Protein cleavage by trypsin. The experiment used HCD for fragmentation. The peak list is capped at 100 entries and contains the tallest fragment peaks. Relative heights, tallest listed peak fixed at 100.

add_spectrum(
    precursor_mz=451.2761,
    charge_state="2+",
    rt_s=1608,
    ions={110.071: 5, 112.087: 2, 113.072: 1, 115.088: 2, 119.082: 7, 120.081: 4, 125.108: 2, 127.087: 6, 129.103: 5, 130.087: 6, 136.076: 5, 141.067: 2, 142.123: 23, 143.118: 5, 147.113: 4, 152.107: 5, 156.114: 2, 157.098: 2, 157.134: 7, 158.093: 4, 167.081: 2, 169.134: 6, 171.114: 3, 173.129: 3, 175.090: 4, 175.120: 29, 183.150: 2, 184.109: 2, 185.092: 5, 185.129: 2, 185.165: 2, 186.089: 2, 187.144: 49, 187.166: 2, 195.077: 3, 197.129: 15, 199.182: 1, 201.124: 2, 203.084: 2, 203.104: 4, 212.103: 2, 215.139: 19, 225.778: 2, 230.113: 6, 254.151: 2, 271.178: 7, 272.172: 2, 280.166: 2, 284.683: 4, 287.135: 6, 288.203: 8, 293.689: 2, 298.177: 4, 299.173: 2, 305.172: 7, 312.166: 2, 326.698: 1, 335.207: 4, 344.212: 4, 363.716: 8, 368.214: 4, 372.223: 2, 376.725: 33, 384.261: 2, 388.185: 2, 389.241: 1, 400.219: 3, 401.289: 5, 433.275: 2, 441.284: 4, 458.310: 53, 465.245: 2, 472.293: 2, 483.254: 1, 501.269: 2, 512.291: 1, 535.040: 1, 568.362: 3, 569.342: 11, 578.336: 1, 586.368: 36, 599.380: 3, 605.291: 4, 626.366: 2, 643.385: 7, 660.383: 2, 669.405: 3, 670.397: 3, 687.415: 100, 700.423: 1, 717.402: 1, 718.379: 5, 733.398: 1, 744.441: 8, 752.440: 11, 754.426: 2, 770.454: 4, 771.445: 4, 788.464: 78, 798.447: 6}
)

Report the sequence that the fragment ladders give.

The precursor is at m/z 451.2761, its charge is 2+, and its neutral mass is 900.538 Da.

y-ion series, C-terminus onward, starting at 19.018 (water plus a proton):
y1 175.120: +156.102 = R
y2 288.203: +113.083 = L/I
y3 401.289: +113.086 = L/I
y4 458.310: +57.021 = G
y5 586.368: +128.058 = Q
y6 687.415: +101.047 = T
y7 788.464: +101.049 = T
Delta (MH+ - last y): 113.08 = L/I

b ladder (N-terminus first), start = proton (1.007):
b2 215.139: +214.132 = a gap that may be L/I + T (this step gives no order)
b 501.269: +286.130 = an unread stretch
Spacing between the final b ion and MH+ minus water: 382.27 = an unread stretch

Record: peptide ITTQGLIR, matched; mass 900.539 Da, calculated. Caveat: nothing in these steps tells L from I.

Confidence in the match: 0.99
Labelled peaks: 687.42 is y6; 788.46 is y7; 458.31 is y4; 187.14 is a2; 586.37 is y5; 175.12 is y1; 215.14 is b2; 197.13 is b2-H2O; 569.34 is y5-NH3; 288.20 is y2; 271.18 is y2-NH3; 287.14 is int(TQG); 230.11 is int(TQ); 185.09 is int(TT-H2O); 401.29 is y3; 143.12 is int(GL-CO); 335.21 is y6-H2O(2+); 298.18 is b3-H2O; 771.45 is y7-NH3; 203.10 is int(TT); 770.45 is y7-H2O; 441.28 is y4-NH3; 158.09 is y1-NH3; 344.21 is y6(2+); 171.11 is int(GL); 400.22 is int(TQGL); 670.40 is y6-NH3; 669.41 is y6-H2O; 186.09 is int(QG); 212.10 is int(TQ-H2O); 388.19 is int(TTQG); 293.69 is y5(2+); 112.09 is imm R-NH3; 501.27 is b5; 384.26 is y3-NH3; 299.17 is int(QGL); 483.25 is b5-H2O